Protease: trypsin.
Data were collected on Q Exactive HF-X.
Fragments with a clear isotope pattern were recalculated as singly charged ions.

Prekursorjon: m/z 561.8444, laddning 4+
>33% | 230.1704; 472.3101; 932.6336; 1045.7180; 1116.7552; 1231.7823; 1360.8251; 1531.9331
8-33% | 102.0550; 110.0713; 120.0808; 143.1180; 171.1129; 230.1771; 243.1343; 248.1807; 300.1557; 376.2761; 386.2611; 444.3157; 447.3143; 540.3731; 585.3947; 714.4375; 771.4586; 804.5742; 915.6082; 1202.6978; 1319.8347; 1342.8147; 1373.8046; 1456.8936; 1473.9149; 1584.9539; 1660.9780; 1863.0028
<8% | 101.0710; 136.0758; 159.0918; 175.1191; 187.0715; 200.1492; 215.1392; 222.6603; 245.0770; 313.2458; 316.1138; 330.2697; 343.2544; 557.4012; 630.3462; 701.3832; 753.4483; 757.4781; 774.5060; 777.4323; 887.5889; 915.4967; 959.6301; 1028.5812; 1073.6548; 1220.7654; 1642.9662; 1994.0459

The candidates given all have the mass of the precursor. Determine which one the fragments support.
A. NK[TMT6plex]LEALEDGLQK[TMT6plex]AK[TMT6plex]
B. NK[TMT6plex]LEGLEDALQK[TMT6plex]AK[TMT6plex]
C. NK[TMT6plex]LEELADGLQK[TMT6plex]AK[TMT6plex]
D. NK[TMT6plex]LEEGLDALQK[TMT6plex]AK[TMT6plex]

B, i.e. NK[TMT6plex]LEGLEDALQK[TMT6plex]AK[TMT6plex]. Count of matched b and y ions: 8 for A, 13 for B, 8 for C and 10 for D.

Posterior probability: 98%
Fragment assignments:
y1: 376.28
y2: 447.31
y3: 804.57
y4: 932.63
y5: 1045.72
y6: 1116.76
y7: 1231.78
y8: 1360.83
y9: 1473.91
b2: 472.31
b3: 585.39
b4: 714.44
b5: 771.46
y4-NH3: 915.61
y8-H2O: 1342.81
y9-NH3: 1456.89
b5-H2O: 753.45
a2: 444.32
a3: 557.40
internal-GL-CO: 143.12
internal-GL: 171.11
internal-EG: 187.07
internal-LE-CO: 215.14
internal-LE: 243.13
internal-ED: 245.08
internal-LEG: 300.16
internal-EDA: 316.11
Imm-Q: 101.07
Imm-E: 102.06
whole tag: 230.17